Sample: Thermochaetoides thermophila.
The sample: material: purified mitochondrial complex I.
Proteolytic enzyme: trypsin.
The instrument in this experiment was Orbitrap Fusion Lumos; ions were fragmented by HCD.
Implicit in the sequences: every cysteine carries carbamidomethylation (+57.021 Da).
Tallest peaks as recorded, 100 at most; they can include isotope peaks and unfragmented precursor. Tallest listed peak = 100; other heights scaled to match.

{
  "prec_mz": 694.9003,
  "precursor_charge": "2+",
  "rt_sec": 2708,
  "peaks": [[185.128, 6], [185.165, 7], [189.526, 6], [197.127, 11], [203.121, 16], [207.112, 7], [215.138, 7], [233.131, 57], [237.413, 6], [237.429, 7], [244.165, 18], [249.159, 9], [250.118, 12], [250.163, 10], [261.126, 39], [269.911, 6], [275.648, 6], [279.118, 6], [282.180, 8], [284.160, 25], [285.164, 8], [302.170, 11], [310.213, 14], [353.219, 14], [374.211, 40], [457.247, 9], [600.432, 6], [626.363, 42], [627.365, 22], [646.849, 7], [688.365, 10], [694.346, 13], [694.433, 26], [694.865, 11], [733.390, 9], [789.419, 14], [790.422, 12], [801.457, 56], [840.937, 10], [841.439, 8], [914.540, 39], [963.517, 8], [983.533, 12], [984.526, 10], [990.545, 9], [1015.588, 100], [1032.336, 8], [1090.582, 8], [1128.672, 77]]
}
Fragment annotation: y9 at 1015.59 | y10 at 1128.67 | a2 at 233.13 | y7 at 801.46 | b3 at 374.21 | b2 at 261.13 | y8 at 914.54 | int TLS-H2O at 284.16 | b7 at 789.42 | b3-CH4SO at 310.21 | b7 iso1 at 790.42 | int TLS at 302.17 | b2-CH4SO at 197.13 | b4-H2O at 457.25 | int TLS-H2O iso1 at 285.16 | int LT at 215.14 | int AL at 185.13
Rank 1: M(ox)LLTLSNLQALR (90%)
Molecular formula: C60H109N17O18S; Calculated monoisotopic mass: 1387.7857 Da; Bonds covered: 5 of 11; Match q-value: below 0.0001; Protein's organism: Chaetomium thermophilum; Order not fixed by the main ion series: M1-L2, S6-N7, L8-R12